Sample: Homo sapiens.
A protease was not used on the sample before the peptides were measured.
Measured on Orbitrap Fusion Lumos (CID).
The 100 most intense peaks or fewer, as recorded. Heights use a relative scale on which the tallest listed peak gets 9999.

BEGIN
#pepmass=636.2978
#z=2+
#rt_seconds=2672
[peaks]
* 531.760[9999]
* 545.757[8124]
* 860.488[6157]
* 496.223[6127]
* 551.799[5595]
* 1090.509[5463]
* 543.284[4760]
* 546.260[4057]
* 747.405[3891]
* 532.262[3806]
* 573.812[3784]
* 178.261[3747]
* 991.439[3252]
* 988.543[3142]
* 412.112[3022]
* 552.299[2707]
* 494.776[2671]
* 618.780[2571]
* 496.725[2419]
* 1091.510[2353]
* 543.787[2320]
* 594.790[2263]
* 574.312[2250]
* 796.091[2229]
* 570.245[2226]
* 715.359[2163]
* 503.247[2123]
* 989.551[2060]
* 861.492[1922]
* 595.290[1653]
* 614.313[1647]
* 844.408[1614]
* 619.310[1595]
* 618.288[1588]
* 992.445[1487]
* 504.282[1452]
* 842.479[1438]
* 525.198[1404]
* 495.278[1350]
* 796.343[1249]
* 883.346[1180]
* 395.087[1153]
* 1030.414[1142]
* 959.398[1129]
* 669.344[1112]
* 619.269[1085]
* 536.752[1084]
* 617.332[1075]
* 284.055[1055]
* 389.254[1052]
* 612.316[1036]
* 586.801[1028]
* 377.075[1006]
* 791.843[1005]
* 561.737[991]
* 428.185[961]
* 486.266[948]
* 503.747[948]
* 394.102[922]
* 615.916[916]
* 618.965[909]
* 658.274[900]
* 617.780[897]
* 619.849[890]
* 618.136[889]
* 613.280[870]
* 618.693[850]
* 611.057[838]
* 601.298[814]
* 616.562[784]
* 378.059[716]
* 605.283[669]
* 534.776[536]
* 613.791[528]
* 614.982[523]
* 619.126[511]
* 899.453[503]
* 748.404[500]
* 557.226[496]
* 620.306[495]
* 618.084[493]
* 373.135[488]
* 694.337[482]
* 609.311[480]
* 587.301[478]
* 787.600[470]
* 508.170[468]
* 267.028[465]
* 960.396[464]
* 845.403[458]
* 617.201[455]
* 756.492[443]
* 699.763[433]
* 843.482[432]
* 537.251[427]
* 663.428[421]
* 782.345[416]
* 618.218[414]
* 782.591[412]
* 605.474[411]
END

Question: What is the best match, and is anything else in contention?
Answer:
1. DEQKITEM[Oxidation]VY (high)

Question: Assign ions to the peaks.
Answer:
373.135: b3
428.185: y3
496.223: b8(2+)
496.725: b8(2+) isotope
536.752: b9-H2O(2+)
537.251: b9-H2O(2+) isotope
545.757: b9(2+)
546.260: b9(2+) isotope
557.226: y4
614.313: b5
658.274: y5
715.359: b6
844.408: b7
899.453: y7
991.439: b8
992.445: b8 isotope
1090.509: b9
1091.510: b9 isotope

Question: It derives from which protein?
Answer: Lipopolysaccharide-responsive and beige-like anchor protein (LRBA, P50851), residues 882 to 891.

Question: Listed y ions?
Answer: y3, y4, y5 and y7.